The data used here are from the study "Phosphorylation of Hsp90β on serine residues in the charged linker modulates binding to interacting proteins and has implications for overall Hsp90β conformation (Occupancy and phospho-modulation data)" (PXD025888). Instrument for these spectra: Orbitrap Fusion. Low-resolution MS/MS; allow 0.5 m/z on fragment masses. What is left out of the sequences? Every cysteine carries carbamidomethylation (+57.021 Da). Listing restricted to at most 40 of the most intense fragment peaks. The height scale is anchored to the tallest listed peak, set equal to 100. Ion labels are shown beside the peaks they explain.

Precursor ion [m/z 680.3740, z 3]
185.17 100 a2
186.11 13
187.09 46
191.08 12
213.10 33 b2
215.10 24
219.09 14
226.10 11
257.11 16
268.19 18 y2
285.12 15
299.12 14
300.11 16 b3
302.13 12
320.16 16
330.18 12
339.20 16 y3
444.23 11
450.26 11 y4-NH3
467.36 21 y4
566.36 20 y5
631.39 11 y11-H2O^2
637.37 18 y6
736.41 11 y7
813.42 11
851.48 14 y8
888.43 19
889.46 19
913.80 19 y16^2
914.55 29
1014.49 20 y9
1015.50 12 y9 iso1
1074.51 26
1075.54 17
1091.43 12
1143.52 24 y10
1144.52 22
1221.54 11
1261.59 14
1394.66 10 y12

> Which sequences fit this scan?
* IVSMTLDK[+8.0142]EYDVAVQAIK[+8.0142] [99%]

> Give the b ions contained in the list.
b2 and b3.

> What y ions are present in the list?
y2, y3, y4, y5, y6, y7, y8, y9, y10, y12 and y16.

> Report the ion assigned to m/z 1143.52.
m/z: 1143.52 | Ion: y10 | Description: the last 10 residues (EYDVAVQAIK), charge 1+